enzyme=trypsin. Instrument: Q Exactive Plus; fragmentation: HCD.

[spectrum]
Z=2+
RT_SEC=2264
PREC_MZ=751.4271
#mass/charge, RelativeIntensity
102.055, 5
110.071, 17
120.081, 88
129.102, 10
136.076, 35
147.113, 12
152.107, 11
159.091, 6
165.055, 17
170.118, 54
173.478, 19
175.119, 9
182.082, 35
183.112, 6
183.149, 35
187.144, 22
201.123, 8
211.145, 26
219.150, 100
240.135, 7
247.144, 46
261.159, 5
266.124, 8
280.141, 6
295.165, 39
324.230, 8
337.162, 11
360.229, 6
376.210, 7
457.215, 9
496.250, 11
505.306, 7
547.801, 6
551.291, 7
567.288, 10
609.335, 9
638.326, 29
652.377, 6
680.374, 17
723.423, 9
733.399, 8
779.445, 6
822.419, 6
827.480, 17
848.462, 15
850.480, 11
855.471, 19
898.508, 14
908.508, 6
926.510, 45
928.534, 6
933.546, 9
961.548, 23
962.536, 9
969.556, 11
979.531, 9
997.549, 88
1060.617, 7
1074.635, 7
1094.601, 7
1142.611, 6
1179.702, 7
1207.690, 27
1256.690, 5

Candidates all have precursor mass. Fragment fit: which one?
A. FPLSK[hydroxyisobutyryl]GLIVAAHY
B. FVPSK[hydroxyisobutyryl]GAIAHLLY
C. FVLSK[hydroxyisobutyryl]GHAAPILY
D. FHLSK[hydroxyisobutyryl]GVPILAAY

Select C (FVLSK[hydroxyisobutyryl]GHAAPILY).

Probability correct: 90%
Peaks accounted for: immonium H 110.071; immonium F 120.081; immonium Y 136.076; y1 182.082; internal LS-H2O 183.112; internal PI-CO 183.149; internal LS 201.123; internal PI 211.145; a2 219.150; internal AAP 240.135; b2 247.144; internal GHA 266.124; internal HAA 280.141; y2 295.165; internal PIL 324.230; internal GHAA 337.162; b3 360.229; internal SK[hydroxyisobutyryl]GH 496.250; y4 505.306; b10^2 547.801; b12-NH3^2 652.377; a7 827.480; b7 855.471; b8-H2O 908.508; b8 926.510; a9 969.556; b9-H2O 979.531; b9 997.549; b10 1094.601; y10 1142.611; b11 1207.690